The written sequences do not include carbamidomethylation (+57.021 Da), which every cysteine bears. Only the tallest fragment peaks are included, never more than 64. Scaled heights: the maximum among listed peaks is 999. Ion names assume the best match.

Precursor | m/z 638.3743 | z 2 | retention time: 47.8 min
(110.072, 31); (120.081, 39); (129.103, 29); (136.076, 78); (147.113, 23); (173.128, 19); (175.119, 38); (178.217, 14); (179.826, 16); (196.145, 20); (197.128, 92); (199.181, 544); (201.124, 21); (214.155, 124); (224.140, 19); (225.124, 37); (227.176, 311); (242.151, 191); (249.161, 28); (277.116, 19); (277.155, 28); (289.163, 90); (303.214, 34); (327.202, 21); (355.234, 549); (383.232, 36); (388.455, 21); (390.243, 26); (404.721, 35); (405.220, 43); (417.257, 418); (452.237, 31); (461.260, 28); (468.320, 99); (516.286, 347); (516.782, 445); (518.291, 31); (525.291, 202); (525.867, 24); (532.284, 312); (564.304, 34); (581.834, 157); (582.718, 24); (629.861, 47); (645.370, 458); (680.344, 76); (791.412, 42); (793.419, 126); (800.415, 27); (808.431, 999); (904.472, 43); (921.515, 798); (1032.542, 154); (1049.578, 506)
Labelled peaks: 147.113 y1 +K | 303.214 y2 +R | 417.257 y3 +N | 532.284 y4 +D | 645.370 y5 +L | 808.431 y6 +Y | 404.721 y6++ | 921.515 y7 +L | 461.260 y7++ | 1049.578 y8 +Q | 525.291 y8++ | 581.834 y9++ +L | 227.176 b2 +LL | 355.234 b3 +Q | 468.320 b4 +L | 129.103 y1-H2O | 791.412 y6-NH3 | 1032.542 y8-NH3 | 516.286 y8-H2O++ | 516.782 y8-NH3++ | 199.181 a2 | 629.861 precursor-NH3++ | 214.155 int LQ-CO | 242.151 int LQ | 249.161 int LY-CO | 277.155 int LY | 136.076 Imm-Y
Peptide call: LLQLYLDNRK
Match confidence: very high, 99%
Chemical formula: C58H98N16O16 | Calculated mass: 1274.7347 Da | Intensity explained: 87% | Bond coverage: 9 of 9 | Protein: COMM domain-containing protein 2 (COMMD2, Q86X83) | Protein positions: 99-108 | Taxon: Homo sapiens | Observed mass: 1274.734 Da

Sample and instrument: The sample was obtained from Homo sapiens. Tandem mass spectra were obtained by HCD.